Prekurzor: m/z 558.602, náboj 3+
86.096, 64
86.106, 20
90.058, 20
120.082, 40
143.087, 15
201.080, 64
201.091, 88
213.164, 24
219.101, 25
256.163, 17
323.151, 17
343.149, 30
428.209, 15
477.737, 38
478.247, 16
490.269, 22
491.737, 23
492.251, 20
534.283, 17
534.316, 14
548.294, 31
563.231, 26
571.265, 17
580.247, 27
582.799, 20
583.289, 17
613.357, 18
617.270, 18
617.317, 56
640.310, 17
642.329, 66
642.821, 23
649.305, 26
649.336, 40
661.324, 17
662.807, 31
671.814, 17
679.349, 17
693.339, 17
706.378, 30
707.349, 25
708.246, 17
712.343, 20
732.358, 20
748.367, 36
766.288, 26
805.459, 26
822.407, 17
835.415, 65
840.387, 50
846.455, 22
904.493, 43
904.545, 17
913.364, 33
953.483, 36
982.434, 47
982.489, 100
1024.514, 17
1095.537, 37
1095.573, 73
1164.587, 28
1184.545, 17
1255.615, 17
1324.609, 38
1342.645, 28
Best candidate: AALQEGHQFLC(cam)SIEA
Confidence in the match: 99%
Lower-ranked matches: -
Theoretical neutral mass: 1672.7879 Da; Bond coverage: 8 of 14; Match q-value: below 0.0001; Neutral mass: 1672.784 Da; Residues the ladder does not order: A1-L3, Q4-H7, E14-A15
Matched peaks:
- imm. L/I, 86.096
- imm. F, 120.082
- y2-H2O, 201.091
- y2, 219.101
- b3, 256.163
- int(GHQ), 323.151
- b9(2+), 491.737
- b10(2+), 548.294
- b12-H2O(2+), 662.807
- b12(2+), 671.814
- b7, 707.349
- b8, 835.415
- b9, 982.489
- b10, 1095.573
- b11, 1255.615
- b12-H2O, 1324.609
- b12, 1342.645

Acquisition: This sample is of Homo sapiens origin. The sample: material: induced pluripotent stem cells; strain: 32R1-P32. The digesting enzyme was trypsin. Instrument of acquisition: TripleTOF 5600.